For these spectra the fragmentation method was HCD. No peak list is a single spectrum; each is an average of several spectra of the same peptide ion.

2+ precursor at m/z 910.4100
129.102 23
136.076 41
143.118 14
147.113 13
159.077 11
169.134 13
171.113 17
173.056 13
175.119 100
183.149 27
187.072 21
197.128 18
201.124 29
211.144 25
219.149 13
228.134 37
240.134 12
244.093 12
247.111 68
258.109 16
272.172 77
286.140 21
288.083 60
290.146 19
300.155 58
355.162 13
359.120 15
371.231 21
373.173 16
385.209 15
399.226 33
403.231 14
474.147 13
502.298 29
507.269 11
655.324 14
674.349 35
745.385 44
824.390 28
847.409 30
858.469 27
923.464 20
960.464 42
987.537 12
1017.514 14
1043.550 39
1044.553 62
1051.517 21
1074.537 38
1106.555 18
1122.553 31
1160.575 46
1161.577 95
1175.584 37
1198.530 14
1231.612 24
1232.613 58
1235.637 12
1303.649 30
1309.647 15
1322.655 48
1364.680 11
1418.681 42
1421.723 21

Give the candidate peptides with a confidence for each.
GDDIDAAC(+15.99)GQLAGDVIDR, confident

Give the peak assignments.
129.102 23 ?
136.076 41 ?
143.118 14 ?
147.113 13 ?
159.077 11 ?
169.134 13 ?
171.113 17 ?
173.056 13 b2
175.119 100 y1
183.149 27 ?
187.072 21 ?
197.128 18 ?
201.124 29 ?
211.144 25 ?
219.149 13 ?
228.134 37 ?
240.134 12 ?
244.093 12 AGD internal
247.111 68 ?
258.109 16 DAA internal
272.172 77 ?
286.140 21 ?
288.083 60 b3
290.146 19 y2
300.155 58 IDA internal
355.162 13 ?
359.120 15 ?
371.231 21 ?
373.173 16 ?
385.209 15 GDVI internal
399.226 33 ?
403.231 14 y3
474.147 13 ?
502.298 29 y4
507.269 11 ?
655.324 14 ?
674.349 35 y6
745.385 44 y7
824.390 28 y16++
847.409 30 ?
858.469 27 y8
923.464 20 ?
960.464 42 ?
987.537 12 ?
1017.514 14 ?
1043.550 39 y10
1044.553 62 ?
1051.517 21 ?
1074.537 38 ?
1106.555 18 ?
1122.553 31 ?
1160.575 46 ?
1161.577 95 ?
1175.584 37 ?
1198.530 14 ?
1231.612 24 ?
1232.613 58 ?
1235.637 12 ?
1303.649 30 ?
1309.647 15 ?
1322.655 48 ?
1364.680 11 ?
1418.681 42 ?
1421.723 21 ?

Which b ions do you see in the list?
b2 and b3.

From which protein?
Dual-specificity RNA methyltransferase RlmN (rlmN, P36979), residues 348 to 365.